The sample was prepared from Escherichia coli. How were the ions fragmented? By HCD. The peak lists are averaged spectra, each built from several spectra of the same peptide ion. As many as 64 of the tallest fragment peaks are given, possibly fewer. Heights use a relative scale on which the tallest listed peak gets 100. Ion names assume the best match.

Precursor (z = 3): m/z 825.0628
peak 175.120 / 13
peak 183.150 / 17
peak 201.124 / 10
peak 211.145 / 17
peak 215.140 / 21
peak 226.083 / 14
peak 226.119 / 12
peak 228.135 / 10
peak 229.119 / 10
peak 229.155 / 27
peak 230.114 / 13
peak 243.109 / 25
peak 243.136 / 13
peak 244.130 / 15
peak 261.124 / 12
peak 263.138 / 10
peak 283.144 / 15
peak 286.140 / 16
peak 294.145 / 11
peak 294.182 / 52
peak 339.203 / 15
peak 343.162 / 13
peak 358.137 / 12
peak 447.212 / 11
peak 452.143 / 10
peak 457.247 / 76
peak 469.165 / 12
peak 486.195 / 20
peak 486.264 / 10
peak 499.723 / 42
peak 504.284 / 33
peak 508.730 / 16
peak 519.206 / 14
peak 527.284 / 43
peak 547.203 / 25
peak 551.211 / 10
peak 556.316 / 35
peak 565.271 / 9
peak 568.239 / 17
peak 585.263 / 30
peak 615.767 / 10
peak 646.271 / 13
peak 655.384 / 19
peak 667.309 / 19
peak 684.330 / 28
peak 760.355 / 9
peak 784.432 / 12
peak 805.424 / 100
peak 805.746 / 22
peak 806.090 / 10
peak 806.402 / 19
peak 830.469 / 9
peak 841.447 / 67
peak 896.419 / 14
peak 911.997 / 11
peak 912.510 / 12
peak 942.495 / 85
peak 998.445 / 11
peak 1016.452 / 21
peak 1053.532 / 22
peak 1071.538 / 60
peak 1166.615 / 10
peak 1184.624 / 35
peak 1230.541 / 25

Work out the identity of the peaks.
{"y2 +FK": 294.18, "y3 +Y": 457.25, "y4 +V": 556.32, "y5 +V": 655.38, "y6 +E": 784.43, "y7 +G": 841.45, "y8 +T": 942.50, "y9 +E": 1071.54, "y10 +I": 1184.62, "b2 +NQ": 243.11, "b3 +D": 358.14, "b5 +GA": 486.20, "b6 +V": 585.26, "b7 +V": 684.33, "b11": 1016.45, "y9-H2O": 1053.53, "y10-H2O": 1166.62, "y14-H2O++": 806.40, "b2-NH3": 226.08, "b5-NH3": 469.17, "b6-NH3": 568.24, "b7-NH3": 667.31, "b11-H2O": 998.45, "int EV-CO": 201.12, "int IE-CO": 215.14, "int GAV": 228.14, "int EV": 229.12, "int IE": 243.14, "int VY": 263.14, "int GEV": 286.14, "int DGAV": 343.16}

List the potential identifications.
NQDGAVVGCTALC(cam)IETGEVVYFK, 99%

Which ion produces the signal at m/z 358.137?
The ion b3 gives the peak at m/z 358.137; it corresponds to the first 3 residues (NQD), charge 1+.

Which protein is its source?
Succinate dehydrogenase flavoprotein subunit (sdhA, P0AC41), residues 172 to 194.

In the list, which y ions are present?
y2, y3, y4, y5, y6, y7, y8, y9 and y10.